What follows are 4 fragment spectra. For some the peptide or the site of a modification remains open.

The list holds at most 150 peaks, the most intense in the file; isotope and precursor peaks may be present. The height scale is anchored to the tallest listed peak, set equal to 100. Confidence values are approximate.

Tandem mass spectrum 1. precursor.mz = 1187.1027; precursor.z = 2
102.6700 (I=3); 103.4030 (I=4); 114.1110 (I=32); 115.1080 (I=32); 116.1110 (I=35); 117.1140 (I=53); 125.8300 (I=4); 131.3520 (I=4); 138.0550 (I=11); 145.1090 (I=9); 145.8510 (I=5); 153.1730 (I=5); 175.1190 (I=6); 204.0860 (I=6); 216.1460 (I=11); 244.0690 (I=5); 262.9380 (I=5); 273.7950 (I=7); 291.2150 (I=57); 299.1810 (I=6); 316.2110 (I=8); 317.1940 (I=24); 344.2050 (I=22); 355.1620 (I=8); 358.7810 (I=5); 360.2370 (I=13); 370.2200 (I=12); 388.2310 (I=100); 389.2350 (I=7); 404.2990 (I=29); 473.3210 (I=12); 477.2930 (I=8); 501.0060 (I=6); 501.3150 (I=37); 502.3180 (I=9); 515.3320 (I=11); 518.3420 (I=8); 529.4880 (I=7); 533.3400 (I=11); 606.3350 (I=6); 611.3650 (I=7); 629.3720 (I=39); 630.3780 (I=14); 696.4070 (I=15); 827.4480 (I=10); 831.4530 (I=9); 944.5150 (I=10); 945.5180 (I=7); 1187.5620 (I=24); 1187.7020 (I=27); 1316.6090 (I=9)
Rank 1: [+144.1021]-ATAIQVTDISGGC[+57.0215]GAMYEIK[+144.1021] [near certain, 99%]
Fragment assignments: 291.2150 y1 +K[+144.1021], 404.2990 y2 +I, 533.3400 y3 +E, 696.4070 y4 +Y, 827.4480 y5 +M, 1316.6090 y11, 216.1460 b1 +[+144.1021]-A, 317.1940 b2 +T, 388.2310 b3 +A, 501.3150 b4 +I, 629.3720 b5 +Q, 944.5150 b8 +VTD, 515.3320 y3-18, 299.1810 b2-18, 370.2200 b3-18, 611.3650 b5-18, 360.2370 a3, 473.3210 a4, 145.1090 cleaved tag, 114.1110 reporter ion, 115.1080 reporter ion, 116.1110 reporter ion, 117.1140 reporter ion, 389.2350 b3+i, 502.3180 b4+i, 630.3780 b5+i, 945.5180 b8+i

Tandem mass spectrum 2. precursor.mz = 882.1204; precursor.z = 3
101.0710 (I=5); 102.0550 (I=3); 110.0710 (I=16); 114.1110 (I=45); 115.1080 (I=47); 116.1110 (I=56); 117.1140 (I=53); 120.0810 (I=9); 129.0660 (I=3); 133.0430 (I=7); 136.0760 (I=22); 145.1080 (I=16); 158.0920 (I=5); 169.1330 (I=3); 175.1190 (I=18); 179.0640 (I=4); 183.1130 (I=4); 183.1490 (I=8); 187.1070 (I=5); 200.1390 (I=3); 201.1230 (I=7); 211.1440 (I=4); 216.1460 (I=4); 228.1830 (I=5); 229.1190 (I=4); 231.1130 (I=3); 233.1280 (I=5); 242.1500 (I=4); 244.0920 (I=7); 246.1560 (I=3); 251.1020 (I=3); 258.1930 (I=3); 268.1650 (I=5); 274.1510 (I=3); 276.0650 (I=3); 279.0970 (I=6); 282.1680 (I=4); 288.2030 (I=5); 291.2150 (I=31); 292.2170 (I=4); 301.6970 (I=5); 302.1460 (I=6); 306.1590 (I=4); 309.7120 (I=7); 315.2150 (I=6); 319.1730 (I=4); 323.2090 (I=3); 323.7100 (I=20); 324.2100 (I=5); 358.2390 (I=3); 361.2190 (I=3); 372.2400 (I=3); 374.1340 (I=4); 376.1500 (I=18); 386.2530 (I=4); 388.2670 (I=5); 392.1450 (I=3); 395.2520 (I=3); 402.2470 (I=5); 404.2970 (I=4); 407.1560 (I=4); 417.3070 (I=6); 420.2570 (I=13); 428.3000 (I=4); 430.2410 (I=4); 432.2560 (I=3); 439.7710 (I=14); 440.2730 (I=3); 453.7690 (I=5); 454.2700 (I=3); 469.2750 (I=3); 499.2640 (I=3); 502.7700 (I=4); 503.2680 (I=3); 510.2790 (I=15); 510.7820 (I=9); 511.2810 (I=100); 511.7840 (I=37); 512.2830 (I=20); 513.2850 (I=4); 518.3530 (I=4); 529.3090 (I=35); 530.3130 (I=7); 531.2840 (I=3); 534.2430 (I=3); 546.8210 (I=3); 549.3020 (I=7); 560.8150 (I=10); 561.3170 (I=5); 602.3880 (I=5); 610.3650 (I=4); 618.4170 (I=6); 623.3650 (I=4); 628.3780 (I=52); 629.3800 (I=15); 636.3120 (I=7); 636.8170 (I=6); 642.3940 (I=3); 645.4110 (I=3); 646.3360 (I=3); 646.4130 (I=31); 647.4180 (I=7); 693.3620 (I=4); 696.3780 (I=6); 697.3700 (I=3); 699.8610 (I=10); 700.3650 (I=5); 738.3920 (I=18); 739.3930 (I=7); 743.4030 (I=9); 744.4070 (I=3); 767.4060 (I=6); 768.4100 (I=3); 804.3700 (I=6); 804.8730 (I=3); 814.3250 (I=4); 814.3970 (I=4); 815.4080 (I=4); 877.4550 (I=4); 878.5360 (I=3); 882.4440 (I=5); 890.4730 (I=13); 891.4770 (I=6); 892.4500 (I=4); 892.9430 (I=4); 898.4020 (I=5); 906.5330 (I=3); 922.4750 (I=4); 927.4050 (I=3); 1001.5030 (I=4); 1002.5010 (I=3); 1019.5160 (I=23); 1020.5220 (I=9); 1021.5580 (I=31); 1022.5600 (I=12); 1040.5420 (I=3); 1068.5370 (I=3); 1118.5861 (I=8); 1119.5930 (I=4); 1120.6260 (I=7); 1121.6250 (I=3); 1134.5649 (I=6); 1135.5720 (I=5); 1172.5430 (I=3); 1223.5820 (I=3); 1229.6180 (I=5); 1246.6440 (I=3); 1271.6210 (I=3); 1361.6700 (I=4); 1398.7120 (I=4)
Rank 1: [+144.1021]-K[+144.1021]TQPYDVYDQVEFDVPIGSR [near certain, 99%]
Fragment assignments: 175.1190 y1 +R, 319.1730 y3 +GS, 432.2560 y4 +I, 529.3090 y5 +P, 628.3780 y6 +V, 743.4030 y7 +D, 890.4730 y8 +F, 1019.5160 y9 +E, 1118.5861 y10 +V, 1246.6440 y11 +Q, 1361.6700 y12 +D, 417.3070 b1 +[+144.1021]-K[+144.1021], 518.3530 b2 +T, 646.4130 b3 +Q, 323.7100 b3(2+), 372.2400 b4(2+) +P, 906.5330 b5 +Y, 453.7690 b5(2+), 1021.5580 b6 +D, 511.2810 b6(2+), 1120.6260 b7 +V, 560.8150 b7(2+), 1398.7120 b9 +YD, 699.8610 b9(2+), 158.0920 y1-17, 302.1460 y3-17, 610.3650 y6-18, 1001.5030 y9-18, 1229.6180 y11-17, 502.7700 b6-17(2+), 618.4170 a3, 878.5360 a5, 183.1490 PI-28 internal, 201.1230 VE-28 internal, 211.1440 PI internal, 229.1190 VE internal, 244.0920 DQ internal, 251.1020 YD-28 internal, 268.1650 PIG internal, 279.0970 YD internal, 374.1340 EFD-18 internal, 376.1500 PYD internal, 392.1450 EFD internal, 407.1560 YDQ internal, 101.0710 immonium Q, 102.0550 immonium E, 120.0810 immonium F, 136.0760 immonium Y, 145.1080 cleaved tag, 114.1110 reporter ion, 115.1080 reporter ion, 116.1110 reporter ion, 117.1140 reporter ion, 324.2100 b3(2+)+i, 454.2700 b5(2+)+i, 503.2680 b6-17(2+)+i, 511.7840 b6(2+)+i, 512.2830 b6(2+)+2i, 530.3130 y5+i, 561.3170 b7(2+)+i, 629.3800 y6+i, 647.4180 b3+i, 700.3650 b9(2+)+i, 744.4070 y7+i, 891.4770 y8+i, 1002.5010 y9-18+i, 1020.5220 y9+i, 1022.5600 b6+i, 1119.5930 y10+i, 1121.6250 b7+i

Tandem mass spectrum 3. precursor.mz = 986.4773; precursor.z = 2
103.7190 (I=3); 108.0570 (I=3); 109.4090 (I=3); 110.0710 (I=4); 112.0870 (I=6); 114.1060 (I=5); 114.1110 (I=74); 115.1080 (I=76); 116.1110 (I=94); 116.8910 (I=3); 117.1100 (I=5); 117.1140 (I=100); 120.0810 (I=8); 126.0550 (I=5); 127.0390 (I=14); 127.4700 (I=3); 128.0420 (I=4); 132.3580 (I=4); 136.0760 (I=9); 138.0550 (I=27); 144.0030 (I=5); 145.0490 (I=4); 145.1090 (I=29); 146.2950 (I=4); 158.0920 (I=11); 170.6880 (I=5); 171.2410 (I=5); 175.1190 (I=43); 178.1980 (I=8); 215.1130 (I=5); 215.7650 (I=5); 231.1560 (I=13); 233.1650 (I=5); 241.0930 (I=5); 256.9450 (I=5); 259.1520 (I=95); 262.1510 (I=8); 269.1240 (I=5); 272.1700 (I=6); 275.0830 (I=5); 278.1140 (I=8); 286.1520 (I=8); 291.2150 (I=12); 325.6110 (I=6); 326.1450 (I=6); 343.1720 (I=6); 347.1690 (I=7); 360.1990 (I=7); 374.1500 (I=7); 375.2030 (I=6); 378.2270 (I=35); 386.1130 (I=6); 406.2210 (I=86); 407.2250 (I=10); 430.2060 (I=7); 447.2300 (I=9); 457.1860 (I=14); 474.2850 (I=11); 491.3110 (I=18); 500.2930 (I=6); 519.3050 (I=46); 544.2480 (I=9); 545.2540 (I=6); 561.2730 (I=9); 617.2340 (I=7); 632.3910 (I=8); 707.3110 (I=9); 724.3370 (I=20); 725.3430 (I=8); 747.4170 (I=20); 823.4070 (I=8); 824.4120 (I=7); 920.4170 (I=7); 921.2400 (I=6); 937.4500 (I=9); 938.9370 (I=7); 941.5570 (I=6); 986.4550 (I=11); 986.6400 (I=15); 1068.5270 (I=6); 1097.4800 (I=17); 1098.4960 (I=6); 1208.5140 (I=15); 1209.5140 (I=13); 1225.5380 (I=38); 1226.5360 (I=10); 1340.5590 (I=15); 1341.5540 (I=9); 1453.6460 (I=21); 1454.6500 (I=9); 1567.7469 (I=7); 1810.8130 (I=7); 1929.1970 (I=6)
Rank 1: [+144.1021]-NFILDQC[+57.0215]NVYNSGQR [near certain, 99%]
Fragment assignments: 175.1190 y1 +R, 360.1990 y3 +GQ, 447.2300 y4 +S, 561.2730 y5 +N, 724.3370 y6 +Y, 823.4070 y7 +V, 937.4500 y8 +N, 1097.4800 y9 +C[+57.0215], 1225.5380 y10 +Q, 1340.5590 y11 +D, 1453.6460 y12 +L, 259.1520 b1 +[+144.1021]-N, 406.2210 b2 +F, 519.3050 b3 +I, 632.3910 b4 +L, 747.4170 b5 +D, 158.0920 y1-17, 286.1520 y2-17, 343.1720 y3-17, 430.2060 y4-17, 544.2480 y5-17, 707.3110 y6-17, 920.4170 y8-17, 1208.5140 y10-17, 231.1560 a1, 378.2270 a2, 491.3110 a3, 275.0830 C[+57.0215]N internal, 278.1140 YN internal, 374.1500 C[+57.0215]NV internal, 112.0870 immonium R-17, 120.0810 immonium F, 136.0760 immonium Y, 145.1090 cleaved tag, 114.1060 reporter ion, 114.1110 reporter ion, 115.1080 reporter ion, 116.1110 reporter ion, 117.1100 reporter ion, 117.1140 reporter ion, 407.2250 b2+i, 545.2540 y5-17+i, 725.3430 y6+i, 824.4120 y7+i, 1209.5140 y10-17+i, 1226.5360 y10+i, 1341.5540 y11+i, 1454.6500 y12+i

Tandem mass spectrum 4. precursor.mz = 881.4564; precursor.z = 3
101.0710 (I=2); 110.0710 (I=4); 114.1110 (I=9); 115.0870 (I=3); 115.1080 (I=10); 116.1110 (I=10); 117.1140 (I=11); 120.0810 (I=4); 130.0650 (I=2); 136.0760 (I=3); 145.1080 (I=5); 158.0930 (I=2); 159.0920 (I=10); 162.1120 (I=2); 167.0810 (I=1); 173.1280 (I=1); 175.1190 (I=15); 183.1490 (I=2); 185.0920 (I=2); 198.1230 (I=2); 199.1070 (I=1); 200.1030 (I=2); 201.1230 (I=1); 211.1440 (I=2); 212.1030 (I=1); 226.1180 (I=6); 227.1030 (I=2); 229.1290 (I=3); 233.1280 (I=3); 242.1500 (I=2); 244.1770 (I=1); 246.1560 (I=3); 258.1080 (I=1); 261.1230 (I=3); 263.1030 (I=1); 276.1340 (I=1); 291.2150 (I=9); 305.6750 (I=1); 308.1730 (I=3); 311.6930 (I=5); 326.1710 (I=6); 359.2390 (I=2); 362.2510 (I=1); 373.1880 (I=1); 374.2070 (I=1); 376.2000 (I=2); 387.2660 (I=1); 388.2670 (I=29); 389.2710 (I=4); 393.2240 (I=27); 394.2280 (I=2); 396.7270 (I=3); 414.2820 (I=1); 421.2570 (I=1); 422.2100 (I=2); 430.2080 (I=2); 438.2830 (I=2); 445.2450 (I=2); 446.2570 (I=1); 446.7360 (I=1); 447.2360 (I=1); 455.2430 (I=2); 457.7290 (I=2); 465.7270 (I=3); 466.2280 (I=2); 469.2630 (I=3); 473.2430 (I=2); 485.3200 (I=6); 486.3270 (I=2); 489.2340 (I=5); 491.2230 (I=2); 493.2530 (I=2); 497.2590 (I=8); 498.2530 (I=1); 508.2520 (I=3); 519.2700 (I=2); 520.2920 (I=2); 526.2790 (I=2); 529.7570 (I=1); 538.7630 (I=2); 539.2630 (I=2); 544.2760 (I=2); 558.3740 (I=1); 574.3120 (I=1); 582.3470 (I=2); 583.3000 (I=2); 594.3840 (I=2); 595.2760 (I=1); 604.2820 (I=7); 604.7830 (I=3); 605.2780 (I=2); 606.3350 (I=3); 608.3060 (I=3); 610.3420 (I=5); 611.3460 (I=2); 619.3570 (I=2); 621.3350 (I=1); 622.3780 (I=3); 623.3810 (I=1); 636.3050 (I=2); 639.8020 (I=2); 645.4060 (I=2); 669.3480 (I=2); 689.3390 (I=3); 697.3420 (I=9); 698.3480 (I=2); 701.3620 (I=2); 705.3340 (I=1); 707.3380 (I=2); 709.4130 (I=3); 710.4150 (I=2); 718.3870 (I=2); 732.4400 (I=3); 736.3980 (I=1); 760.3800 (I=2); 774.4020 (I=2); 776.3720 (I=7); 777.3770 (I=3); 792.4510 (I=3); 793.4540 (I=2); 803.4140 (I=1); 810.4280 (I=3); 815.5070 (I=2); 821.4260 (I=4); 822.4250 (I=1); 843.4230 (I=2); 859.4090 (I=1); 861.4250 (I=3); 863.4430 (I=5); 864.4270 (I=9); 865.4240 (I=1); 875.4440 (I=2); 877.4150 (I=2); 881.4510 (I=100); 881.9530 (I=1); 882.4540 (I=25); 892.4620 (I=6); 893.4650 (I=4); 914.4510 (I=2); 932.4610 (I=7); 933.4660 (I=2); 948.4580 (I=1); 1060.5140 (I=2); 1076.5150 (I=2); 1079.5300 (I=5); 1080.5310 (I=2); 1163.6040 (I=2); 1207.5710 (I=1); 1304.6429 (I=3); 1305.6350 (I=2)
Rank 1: [+144.1021]-VAMQDATAQM[+15.9949]AMLQFISSGLPK[+144.1021] [likely, 75%]; or [+144.1021]-VAM[+15.9949]QDATAQMAMLQFISSGLPK[+144.1021] [long shot, 15%]
The fragments leave the site open.
Fragment assignments (first sequence): 291.2150 y1 +K[+144.1021], 388.2670 y2 +P, 558.3740 y4 +GL, 645.4060 y5 +S, 732.4400 y6 +S, 244.1770 b1 +[+144.1021]-V, 446.2570 b3 +AM, 574.3120 b4 +Q, 689.3390 b5 +D, 760.3800 b6 +A, 861.4250 b7 +T, 932.4610 b8 +A, 1060.5140 b9 +Q, 1207.5710 b10 +M[+15.9949], 709.4130 y12-18(2+), 843.4230 b7-18, 914.4510 b8-18, 875.4440 p-18(3+), 373.1880 MLQ internal, 101.0710 immonium Q, 120.0810 immonium F, 145.1080 cleaved tag, 114.1110 reporter ion, 115.1080 reporter ion, 116.1110 reporter ion, 117.1140 reporter ion, 389.2710 y2+i, 933.4660 b8+i

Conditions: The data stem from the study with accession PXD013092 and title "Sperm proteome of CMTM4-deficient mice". Organism: Mus musculus. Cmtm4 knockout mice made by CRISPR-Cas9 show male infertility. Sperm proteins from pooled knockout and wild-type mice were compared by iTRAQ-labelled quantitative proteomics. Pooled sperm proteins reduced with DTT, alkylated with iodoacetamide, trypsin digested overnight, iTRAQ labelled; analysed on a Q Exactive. Sample details: material: sperm; itraq mix: Cmtm4 knockout and wild type. Digestion of the proteins employed trypsin. Run on Q Exactive.